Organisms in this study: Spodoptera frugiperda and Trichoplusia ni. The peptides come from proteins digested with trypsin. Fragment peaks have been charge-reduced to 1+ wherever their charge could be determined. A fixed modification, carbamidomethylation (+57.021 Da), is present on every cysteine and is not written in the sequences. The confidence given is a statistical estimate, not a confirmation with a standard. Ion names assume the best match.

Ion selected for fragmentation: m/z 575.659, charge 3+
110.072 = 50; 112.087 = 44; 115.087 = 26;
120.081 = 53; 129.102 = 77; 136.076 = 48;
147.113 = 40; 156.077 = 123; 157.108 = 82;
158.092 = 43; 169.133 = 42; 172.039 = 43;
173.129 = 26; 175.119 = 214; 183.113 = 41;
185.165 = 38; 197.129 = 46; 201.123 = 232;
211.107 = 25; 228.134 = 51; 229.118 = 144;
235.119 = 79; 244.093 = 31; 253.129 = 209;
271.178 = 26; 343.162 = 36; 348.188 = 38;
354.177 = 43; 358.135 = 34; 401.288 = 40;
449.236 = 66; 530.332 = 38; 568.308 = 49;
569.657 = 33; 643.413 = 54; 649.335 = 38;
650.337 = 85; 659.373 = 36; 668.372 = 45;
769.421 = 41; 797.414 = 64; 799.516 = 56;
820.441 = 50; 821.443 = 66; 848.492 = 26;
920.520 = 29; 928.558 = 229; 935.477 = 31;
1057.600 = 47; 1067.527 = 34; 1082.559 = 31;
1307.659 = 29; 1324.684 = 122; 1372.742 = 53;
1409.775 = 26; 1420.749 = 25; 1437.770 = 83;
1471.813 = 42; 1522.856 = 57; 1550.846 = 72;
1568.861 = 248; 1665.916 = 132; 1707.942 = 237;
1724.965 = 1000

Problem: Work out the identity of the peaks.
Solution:
175.119 y1 +R
401.288 y3 +LL
530.332 y4 +E
643.413 y5 +L
799.516 y6 +R
928.558 y7 +E
1057.600 y8 +E
1372.742 y11 +VSE
1471.813 y12 +V
1568.861 y13 +P
668.372 b6
797.414 b7 +E
1082.559 b9 +ER
1324.684 b11 +LE
1437.770 b12 +L
1550.846 b13 +L
157.108 y1-H2O
158.092 y1-NH3
271.178 y2-NH3
1307.659 b11-NH3
1420.749 b12-NH3
769.421 a7
1409.775 a12
1522.856 a13
569.657 precursor-H2O+++
1724.965 precursor
112.087 immonium R-NH3

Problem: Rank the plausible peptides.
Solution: RPVVSEEERLELLR
Assignment confidence: almost certain